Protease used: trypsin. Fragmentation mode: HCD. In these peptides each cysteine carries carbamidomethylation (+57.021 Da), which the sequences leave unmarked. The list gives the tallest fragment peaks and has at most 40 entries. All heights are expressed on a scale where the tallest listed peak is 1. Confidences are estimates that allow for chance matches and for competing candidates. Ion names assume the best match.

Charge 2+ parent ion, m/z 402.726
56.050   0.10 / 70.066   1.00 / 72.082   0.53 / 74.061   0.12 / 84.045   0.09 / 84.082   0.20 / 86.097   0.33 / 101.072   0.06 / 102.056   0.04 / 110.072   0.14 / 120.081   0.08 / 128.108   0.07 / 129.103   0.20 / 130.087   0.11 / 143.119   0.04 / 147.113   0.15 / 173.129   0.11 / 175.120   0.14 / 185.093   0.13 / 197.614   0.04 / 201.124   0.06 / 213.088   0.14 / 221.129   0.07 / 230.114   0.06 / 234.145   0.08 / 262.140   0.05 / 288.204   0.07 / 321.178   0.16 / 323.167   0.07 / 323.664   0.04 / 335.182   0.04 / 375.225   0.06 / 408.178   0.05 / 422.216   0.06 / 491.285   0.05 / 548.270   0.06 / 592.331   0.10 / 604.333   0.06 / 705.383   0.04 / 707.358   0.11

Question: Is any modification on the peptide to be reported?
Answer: Modifications to report: none.

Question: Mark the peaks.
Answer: {"147.113": "y1 +K", "262.140": "y2 +D", "375.225": "y3 +I", "604.333": "y5 +TQ", "705.383": "y6 +T", "201.124": "b2 +VT", "129.103": "y1-H2O", "130.087": "y1-NH3", "173.129": "a2", "72.082": "V immonium", "74.061": "T immonium", "84.045": "Q-NH3 immonium", "84.082": "K-NH3 immonium", "86.097": "L/I immonium", "101.072": "Q immonium"}

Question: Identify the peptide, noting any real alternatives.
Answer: VTTQIDK
P(correct): 99%
Next best: none found

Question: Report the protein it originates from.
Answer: STE20-like serine/threonine-protein kinase (SLK, Q9H2G2), residues 675 to 681.

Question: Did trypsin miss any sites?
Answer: No missed cleavages.

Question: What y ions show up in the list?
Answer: y1, y2, y3, y5 and y6.

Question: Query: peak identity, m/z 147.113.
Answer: At m/z 147.113: y1, corresponding to the last residue (K), charge 1+.